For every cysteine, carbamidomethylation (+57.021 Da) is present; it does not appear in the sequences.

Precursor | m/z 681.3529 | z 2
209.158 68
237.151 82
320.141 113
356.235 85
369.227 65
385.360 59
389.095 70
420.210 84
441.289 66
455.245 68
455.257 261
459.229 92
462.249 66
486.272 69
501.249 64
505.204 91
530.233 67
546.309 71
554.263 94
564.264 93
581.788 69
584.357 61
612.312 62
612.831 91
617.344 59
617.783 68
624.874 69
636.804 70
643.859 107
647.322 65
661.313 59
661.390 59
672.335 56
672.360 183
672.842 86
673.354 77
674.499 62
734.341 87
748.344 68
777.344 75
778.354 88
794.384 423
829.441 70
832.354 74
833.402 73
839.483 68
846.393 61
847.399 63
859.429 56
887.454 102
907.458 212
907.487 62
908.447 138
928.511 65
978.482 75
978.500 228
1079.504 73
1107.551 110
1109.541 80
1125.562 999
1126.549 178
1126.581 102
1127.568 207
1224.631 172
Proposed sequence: HVFAIFNTEQR
Chance of being right: 0.80
Next best: HVFALFNTEQR 0.20
These differ only by I and L, which have the same mass.
Measured neutral mass: 1360.691 Da
Fragment assignments for the first candidate: 647.322 y5, 794.384 y6, 907.458 y7, 978.500 y8, 1125.562 y9, 1224.631 y10, 612.831 y10(2+), 455.245 b4, 829.441 b7, 777.344 y6-NH3, 1107.551 y9-H2O, 672.335 precursor-H2O(2+), 672.842 precursor-NH3(2+)

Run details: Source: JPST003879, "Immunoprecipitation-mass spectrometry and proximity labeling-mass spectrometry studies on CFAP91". The material is from Mus musculus. Experimental condition: method: nanoLC-MS/MS, timsTOF Pro. Protease: trypsin.